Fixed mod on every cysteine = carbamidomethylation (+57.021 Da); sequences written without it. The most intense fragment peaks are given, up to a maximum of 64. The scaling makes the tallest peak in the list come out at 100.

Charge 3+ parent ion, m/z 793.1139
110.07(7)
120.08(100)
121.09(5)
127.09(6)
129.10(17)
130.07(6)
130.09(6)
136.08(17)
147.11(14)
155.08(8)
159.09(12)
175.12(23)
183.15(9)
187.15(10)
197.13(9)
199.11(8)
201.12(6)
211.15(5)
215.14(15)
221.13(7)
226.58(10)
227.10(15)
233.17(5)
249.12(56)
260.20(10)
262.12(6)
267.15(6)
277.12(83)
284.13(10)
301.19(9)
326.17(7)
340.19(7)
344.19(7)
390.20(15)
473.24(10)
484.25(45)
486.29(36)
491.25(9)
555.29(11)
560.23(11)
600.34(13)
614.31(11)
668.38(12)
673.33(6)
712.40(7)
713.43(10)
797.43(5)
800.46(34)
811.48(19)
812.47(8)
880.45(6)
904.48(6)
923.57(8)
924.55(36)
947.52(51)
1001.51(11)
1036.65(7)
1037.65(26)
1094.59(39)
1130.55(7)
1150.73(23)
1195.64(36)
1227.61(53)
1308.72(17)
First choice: KGALN[+0.9840]VGAVLILPEGFELAPPDR
Posterior probability: 85%
PTMs: deamidation on N5
Chemical formula: C109H177N27O32
Mass error: +6.1 ppm
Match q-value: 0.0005
Precursor neutral mass: 2376.320 Da
What each peak is: y1 +R = 175.12, y4 +PPD = 484.25, y5 +A = 555.29, y6 +L = 668.38, y7 +E = 797.43, y9 +GF = 1001.51, y10 +E = 1130.55, y11 +P = 1227.61, y11^2 = 614.31, b8 = 712.40, b9 +V = 811.48, b10 +L = 924.55, b11 +I = 1037.65, b12 +L = 1150.73, b19^2 = 947.52, y6-NH3^2 = 326.17, y7-H2O^2 = 390.20, internal LP-CO = 183.15, internal PE-CO = 199.11, internal LP = 211.15, internal PE = 227.10, internal FE-CO = 249.12, internal FE = 277.12, internal PEG = 284.13, internal LPE = 340.19, imm(F) = 120.08, imm(F) M+1 = 121.09

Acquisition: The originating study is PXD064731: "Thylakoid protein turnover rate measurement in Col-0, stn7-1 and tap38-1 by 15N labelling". The sample is from Arabidopsis thaliana. Digestion: trypsin. Fragmentation: HCD; instrument: Orbitrap Exploris 240.